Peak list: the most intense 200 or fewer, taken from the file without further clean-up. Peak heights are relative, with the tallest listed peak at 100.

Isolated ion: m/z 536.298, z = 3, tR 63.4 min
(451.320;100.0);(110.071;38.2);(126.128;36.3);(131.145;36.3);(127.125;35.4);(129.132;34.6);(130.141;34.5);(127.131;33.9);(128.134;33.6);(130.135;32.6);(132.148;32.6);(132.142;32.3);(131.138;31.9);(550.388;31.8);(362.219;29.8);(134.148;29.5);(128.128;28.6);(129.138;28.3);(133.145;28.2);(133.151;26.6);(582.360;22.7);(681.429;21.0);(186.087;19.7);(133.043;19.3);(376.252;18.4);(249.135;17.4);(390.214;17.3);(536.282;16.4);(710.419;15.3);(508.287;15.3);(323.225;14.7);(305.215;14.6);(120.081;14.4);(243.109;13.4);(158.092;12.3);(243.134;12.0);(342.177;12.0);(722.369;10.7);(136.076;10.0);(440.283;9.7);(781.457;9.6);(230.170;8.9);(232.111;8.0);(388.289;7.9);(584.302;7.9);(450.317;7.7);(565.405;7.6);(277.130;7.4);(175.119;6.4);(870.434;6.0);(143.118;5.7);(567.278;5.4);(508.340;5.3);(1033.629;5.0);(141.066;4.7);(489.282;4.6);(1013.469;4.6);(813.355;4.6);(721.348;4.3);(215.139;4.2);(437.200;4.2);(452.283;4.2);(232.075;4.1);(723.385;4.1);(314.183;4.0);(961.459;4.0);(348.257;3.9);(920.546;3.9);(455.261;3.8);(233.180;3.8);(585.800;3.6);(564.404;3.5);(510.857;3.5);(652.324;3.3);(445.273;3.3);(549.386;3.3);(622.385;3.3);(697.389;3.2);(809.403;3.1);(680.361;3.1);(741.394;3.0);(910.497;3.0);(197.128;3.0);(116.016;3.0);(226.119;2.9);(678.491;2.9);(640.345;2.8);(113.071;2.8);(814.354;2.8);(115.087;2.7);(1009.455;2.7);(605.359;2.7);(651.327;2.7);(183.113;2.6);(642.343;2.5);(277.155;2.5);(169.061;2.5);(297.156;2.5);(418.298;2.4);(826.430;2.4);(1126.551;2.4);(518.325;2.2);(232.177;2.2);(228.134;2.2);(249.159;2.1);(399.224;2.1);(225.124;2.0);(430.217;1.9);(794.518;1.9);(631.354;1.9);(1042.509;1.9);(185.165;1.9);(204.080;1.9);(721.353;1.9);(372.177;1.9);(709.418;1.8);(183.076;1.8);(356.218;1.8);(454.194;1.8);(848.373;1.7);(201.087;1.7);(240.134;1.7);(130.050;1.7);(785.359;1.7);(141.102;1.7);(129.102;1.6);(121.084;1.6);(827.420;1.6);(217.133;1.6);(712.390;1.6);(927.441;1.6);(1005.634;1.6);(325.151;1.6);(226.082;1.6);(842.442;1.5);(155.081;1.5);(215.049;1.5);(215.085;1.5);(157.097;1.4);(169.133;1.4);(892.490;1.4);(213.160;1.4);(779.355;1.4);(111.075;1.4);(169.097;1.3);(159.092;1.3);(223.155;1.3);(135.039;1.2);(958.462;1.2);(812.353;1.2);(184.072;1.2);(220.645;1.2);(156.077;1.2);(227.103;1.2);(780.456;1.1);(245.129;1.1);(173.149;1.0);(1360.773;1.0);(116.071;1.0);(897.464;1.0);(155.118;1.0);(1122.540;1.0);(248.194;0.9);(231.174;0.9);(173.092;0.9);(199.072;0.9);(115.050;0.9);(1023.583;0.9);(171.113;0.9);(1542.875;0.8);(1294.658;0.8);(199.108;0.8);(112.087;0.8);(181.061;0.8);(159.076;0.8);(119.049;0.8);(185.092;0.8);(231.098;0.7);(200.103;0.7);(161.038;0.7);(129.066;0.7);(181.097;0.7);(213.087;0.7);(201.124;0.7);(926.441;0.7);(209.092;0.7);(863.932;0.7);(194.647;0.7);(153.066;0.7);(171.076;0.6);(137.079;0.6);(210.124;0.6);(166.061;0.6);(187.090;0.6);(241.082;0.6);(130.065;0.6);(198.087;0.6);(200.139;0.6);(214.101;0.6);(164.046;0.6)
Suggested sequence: NAGVIELEAC[Carbamidomethyl]VK[TMTpro]
Conf.: 99%
Theoretical neutral mass: 1605.8721 Da
Explained intensity: 58%
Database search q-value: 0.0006
Source protein: Trafficking protein particle complex subunit 9 (Trappc9, E9PU02)
Position in protein: 330-341
Taxon: Rattus norvegicus
Neutral mass: 1605.872 Da
Assignments: y1 = 451.320, tag reporter = 126.128, tag reporter = 131.145, tag reporter = 127.125, tag reporter = 129.132, tag reporter = 130.141, tag reporter = 127.131, tag reporter = 128.134, tag reporter = 130.135, tag reporter = 132.148, tag reporter = 132.142, tag reporter = 131.138, y2 = 550.388, tag reporter = 134.148, tag reporter = 128.128, tag reporter = 129.138, tag reporter = 133.145, tag reporter = 133.151, b2 = 186.087, imm. C(cam) = 133.043, y3 = 710.419, whole tag = 305.215, b3 = 243.109, a2 = 158.092, b4 = 342.177, y4 = 781.457, b6 = 584.302, b6-NH3 = 567.278, a4 = 314.183, b5 = 455.261, b7 = 697.389, b8-NH3 = 809.403, b7-NH3 = 680.361, y5 = 910.497, b2-NH3 = 169.061, b8 = 826.430, AGV internal = 228.134, GVIE internal = 399.224, ELE internal = 372.177, IEL internal = 356.218, b4-NH3 = 325.151, b3-NH3 = 226.082, y5-H2O = 892.490, b9 = 897.464, y6 = 1023.583, b2 isotope = 187.090

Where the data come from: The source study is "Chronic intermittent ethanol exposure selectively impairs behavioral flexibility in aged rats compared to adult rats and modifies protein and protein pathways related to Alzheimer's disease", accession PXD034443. Origin (species): Rattus norvegicus. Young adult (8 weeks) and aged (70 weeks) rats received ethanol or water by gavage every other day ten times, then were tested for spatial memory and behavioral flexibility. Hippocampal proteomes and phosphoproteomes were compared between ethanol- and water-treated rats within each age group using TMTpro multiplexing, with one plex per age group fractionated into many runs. Sample conditions: material: hippocampus; time: young adult (8 weeks old at start); tmt mix: ethanol gavage and water gavage rats; fraction: 14. Proteolysis: trypsin. The instrument used was Q Exactive HF.